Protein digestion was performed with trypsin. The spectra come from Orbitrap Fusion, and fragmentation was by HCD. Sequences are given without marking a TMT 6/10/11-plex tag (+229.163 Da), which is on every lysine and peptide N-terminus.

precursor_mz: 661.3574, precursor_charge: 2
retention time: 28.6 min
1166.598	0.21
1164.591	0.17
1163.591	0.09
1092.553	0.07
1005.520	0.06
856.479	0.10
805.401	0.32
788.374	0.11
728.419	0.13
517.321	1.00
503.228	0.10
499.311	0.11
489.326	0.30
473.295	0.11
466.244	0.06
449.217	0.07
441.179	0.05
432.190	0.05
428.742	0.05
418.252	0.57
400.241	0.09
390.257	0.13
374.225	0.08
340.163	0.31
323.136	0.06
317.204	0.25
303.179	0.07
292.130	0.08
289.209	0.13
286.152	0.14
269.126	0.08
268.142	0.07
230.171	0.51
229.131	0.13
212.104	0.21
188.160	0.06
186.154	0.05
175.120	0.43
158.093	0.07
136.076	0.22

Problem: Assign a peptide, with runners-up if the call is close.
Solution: STVPNQYQR, 0.99

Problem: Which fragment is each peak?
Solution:
- b3, 517.32
- b2, 418.25
- intact tag, 230.17
- y1, 175.12
- y6, 805.40
- internal-PNQ, 340.16
- a3, 489.33
- b1, 317.20
- immonium Y, 136.08
- internal-PN, 212.10
- y2-NH3, 286.15
- b5, 728.42
- a1, 289.21
- a2, 390.26
- b3-H2O, 499.31
- y6-NH3, 788.37
- internal-PNQY, 503.23
- b6, 856.48
- b2-H2O, 400.24
- internal-QY, 292.13
- y1-NH3, 158.09
- y3-NH3, 449.22
- y2, 303.18
- y3, 466.24
- y8, 1005.52

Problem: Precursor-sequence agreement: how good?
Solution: The expected m/z is 661.3567, making the error +1.0 ppm.